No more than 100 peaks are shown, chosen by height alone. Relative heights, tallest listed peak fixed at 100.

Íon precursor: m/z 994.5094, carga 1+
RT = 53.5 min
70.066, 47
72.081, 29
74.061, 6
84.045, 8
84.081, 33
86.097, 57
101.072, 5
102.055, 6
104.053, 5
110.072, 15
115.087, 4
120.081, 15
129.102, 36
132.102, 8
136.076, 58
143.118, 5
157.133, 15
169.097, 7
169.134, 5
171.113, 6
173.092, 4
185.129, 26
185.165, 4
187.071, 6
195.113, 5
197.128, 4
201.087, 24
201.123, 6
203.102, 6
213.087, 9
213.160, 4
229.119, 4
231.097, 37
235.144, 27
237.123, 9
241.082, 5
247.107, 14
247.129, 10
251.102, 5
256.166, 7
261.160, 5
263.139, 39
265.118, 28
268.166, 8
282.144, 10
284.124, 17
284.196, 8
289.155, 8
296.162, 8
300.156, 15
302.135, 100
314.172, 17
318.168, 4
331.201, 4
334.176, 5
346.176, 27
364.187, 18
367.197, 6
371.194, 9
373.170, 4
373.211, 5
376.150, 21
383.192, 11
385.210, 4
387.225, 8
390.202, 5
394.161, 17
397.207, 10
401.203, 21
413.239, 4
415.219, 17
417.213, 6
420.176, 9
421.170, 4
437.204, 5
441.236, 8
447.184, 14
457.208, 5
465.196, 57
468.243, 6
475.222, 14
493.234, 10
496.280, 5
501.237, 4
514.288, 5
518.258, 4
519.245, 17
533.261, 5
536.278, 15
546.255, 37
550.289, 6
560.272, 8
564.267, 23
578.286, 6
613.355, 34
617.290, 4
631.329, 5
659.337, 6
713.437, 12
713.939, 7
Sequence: VYTEAIADI
Probability: 0.99
PTMs: none | Theoretical neutral mass: 993.5019 Da | Bond coverage: 7 of 8 | Species: Homo sapiens | Order not fixed by the main ion series: V1-Y2
What each peak is:
ion	m/z
immonium V	72.08
immonium T	74.06
immonium E-H2O	84.05
immonium L/I	86.10
immonium E	102.06
y1	132.10
immonium Y	136.08
y2-H2O	229.12
a2	235.14
y2	247.13
int. AIA	256.17
b2	263.14
int. TEA-H2O	284.12
int. EAI-H2O	296.16
y3-H2O	300.16
int. TEA	302.14
int. EAI	314.17
y3	318.17
b3	364.19
int. AIAD	371.19
int. YTE-H2O	376.15
int. EAIA	385.21
int. YTE	394.16
y4-H2O	413.24
int. TEAI	415.22
int. YTEA	465.20
b4-H2O	475.22
b4	493.23
b5-H2O	546.26
b5	564.27
y6	631.33
b6-H2O	659.34

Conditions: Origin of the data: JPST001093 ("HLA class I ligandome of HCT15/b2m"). The biological material was derived from Homo sapiens. Take into account that no protease digestion was applied to these peptides. Instrument of acquisition: Q Exactive.